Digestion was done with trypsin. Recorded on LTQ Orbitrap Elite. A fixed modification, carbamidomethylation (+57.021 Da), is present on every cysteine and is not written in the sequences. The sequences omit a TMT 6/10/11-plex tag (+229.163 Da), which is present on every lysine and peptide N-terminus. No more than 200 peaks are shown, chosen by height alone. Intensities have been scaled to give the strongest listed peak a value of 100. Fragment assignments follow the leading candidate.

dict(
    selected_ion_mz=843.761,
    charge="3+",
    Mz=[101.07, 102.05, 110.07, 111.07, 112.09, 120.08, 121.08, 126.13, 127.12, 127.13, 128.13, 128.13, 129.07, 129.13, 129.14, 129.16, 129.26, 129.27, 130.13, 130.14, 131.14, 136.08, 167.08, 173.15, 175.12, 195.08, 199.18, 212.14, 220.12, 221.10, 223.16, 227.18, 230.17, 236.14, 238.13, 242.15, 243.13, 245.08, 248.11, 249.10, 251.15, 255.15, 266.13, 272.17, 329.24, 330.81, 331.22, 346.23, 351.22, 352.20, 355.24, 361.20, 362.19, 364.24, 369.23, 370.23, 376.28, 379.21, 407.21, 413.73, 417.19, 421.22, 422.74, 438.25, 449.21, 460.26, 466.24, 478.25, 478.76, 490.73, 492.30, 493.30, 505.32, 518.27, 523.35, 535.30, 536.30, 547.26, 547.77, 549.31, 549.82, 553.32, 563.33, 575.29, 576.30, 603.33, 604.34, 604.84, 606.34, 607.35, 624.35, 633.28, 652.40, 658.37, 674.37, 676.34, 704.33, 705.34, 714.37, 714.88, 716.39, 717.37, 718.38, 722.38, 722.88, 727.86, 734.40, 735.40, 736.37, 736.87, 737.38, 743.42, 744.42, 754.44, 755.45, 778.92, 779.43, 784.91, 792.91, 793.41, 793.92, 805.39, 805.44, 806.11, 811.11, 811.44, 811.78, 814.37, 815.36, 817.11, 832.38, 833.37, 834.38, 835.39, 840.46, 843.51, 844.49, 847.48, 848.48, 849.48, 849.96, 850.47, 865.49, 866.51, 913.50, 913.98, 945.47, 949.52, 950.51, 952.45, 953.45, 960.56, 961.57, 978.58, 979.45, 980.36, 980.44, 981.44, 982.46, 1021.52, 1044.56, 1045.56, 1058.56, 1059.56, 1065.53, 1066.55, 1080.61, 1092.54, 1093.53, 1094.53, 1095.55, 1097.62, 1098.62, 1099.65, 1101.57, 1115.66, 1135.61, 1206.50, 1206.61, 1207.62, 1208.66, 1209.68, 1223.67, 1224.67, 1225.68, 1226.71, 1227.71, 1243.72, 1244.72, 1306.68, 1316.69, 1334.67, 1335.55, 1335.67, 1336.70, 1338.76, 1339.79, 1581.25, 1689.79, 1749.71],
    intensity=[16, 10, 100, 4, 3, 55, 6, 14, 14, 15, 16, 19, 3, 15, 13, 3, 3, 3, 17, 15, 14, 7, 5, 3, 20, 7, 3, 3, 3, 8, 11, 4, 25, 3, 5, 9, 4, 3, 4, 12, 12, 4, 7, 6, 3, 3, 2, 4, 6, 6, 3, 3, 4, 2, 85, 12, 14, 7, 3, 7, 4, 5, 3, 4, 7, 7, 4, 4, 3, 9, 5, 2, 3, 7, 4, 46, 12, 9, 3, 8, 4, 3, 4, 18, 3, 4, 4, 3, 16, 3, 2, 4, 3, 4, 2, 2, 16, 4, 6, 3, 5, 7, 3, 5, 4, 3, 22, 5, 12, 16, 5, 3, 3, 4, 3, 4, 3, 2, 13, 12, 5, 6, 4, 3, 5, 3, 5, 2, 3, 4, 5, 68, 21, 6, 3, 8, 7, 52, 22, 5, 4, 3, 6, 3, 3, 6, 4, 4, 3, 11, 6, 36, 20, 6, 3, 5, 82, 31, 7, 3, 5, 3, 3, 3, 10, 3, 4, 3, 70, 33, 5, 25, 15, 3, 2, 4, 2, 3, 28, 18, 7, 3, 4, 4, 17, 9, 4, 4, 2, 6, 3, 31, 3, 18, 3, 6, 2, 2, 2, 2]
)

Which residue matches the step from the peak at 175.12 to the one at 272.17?
The observed gap, 97.05, agrees with the residue mass of proline (P), 97.05.

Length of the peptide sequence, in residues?
Residues: 19.

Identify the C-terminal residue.
Residue: arginine (R).

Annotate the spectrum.
y1 +R at 175.12 | y2 +P at 272.17 | y3 +P at 369.23 | y5 +PS[Phospho] at 633.28 | y7 +QA at 832.38 | b1 +T at 331.22 | b2 +E at 460.26 | b3 +D at 575.29 | b4 +E at 704.33 | b5 +E at 833.37 | b6 +F at 980.44 | b7 +L at 1093.53 | b8 +I at 1206.61 | b9 +Q at 1334.67 | b10++ +H at 736.37 | b11++ +L at 792.91 | y2-NH3 at 255.15 | y3-H2O at 351.22 | y3-NH3 at 352.20 | y4-H3PO4 at 438.25 | y5-H3PO4 at 535.30 | y6-H3PO4 at 606.34 | y7-H3PO4 at 734.40 | y7-H2O at 814.37 | y8-H3PO4 at 847.48 | y9-H3PO4 at 960.56 | y10-H3PO4 at 1097.62 | y10-H3PO4++ at 549.31 | y11-H3PO4 at 1225.68 | y12-H3PO4 at 1338.76 | b5-H2O at 815.36 | a6 at 952.45 | a7 at 1065.53 | a9 at 1306.68 | internal LI-CO at 199.18 | internal HL-CO at 223.16 | internal LI at 227.18 | internal QH-CO at 238.13 | internal IQ at 242.15 | internal ED at 245.08 | internal HL at 251.15 | internal QH at 266.13 | internal LIQ at 355.24 | internal HLL at 364.24 | internal IQH at 379.21 | internal LIQH at 492.30 | imm(Q) at 101.07 | imm(E) at 102.05 | imm(H) at 110.07 | imm(R-NH3) at 112.09 | imm(F) at 120.08 | intact tag at 230.17 | reporter ion at 126.13 | reporter ion at 127.12 | reporter ion at 127.13 | reporter ion at 128.13 | reporter ion at 128.13 | reporter ion at 129.13 | reporter ion at 129.14 | reporter ion at 130.13 | reporter ion at 130.14 | reporter ion at 131.14 | imm(H) isotope at 111.07 | imm(F) isotope at 121.08 | y3 isotope at 370.23 | internal LIQH isotope at 493.30 | y5-H3PO4 isotope at 536.30 | b3 isotope at 576.30 | b4 isotope at 705.34 | y7-H3PO4 isotope at 735.40 | b10++ isotope at 736.87 | b11++ isotope at 793.41 | b5 isotope at 834.38 | y8-H3PO4 isotope at 848.48 | a6 isotope at 953.45 | y9-H3PO4 isotope at 961.57 | b6 isotope at 981.44 | b7 isotope at 1094.53 | y10-H3PO4 isotope at 1098.62 | b8 isotope at 1207.62 | b9 isotope at 1335.67

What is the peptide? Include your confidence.
TEDEEFLIQHLLQAPS[Phospho]PPR (99%)

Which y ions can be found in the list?
y1, y2, y3, y5 and y7.

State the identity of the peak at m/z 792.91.
Ion b11++ is the peak at m/z 792.91: the first 11 residues (TEDEEFLIQHL), charge 2+.

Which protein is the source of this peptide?
Proline rich 12 (Prr12, A0A0G2K5M6), residues 633 to 651.